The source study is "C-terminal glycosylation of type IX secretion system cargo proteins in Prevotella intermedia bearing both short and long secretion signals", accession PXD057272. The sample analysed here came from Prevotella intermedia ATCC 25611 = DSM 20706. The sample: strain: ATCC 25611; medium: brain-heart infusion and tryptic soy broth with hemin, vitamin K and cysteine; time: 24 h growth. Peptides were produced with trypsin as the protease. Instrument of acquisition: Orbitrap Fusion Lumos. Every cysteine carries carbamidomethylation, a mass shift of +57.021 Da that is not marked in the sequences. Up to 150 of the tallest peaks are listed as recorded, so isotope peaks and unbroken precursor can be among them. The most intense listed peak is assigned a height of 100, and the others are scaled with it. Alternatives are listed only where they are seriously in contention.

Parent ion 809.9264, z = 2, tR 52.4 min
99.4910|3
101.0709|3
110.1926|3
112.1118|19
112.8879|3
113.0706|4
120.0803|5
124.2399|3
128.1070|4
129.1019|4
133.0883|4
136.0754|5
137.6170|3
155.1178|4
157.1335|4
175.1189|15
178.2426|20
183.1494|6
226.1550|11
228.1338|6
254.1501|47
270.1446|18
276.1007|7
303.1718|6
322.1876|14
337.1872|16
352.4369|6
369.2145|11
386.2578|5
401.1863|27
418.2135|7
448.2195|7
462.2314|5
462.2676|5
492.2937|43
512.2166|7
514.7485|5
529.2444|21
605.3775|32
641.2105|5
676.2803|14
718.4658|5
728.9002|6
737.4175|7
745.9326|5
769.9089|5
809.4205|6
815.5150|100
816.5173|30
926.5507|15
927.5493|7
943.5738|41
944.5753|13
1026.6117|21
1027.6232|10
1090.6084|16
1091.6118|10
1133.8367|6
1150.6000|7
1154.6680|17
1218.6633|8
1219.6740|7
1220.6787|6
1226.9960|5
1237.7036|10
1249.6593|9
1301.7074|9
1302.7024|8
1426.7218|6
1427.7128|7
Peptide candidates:
- (+42.01)-INMQM(+15.99)QPILGLFR [0.90]
Chemical formula: C72H119N19O19S2 | Mass error: +0.7 ppm | Share of listed intensity explained: 63% | Bonds covered: 10 of 12 | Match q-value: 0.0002 | Precursor neutral mass: 1617.838 Da
Marked peaks:
y7	815.52
y4	492.29
y8	943.57
y5	605.38
y7 M+1	816.52
b3	401.19
y9-CH4SO	1026.61
b4	529.24
b2	270.14
y10-CH4SO	1154.67
y9	1090.61
y1	175.12
y8-NH3	926.55
y2	322.19
b5	676.28
y8 M+1	944.58
y9-CH4SO M+1	1027.62
y9 M+1	1091.61
y10	1218.66
internal-QM(+15.99)	276.10
b4-NH3	512.22
y10 M+1	1219.67
b12-NH3	1427.71
y8-NH3 M+1	927.55
b12-H2O	1426.72
y10 M+2	1220.68
y6	718.47
imm. F	120.08
a1	128.11
imm. Q	101.07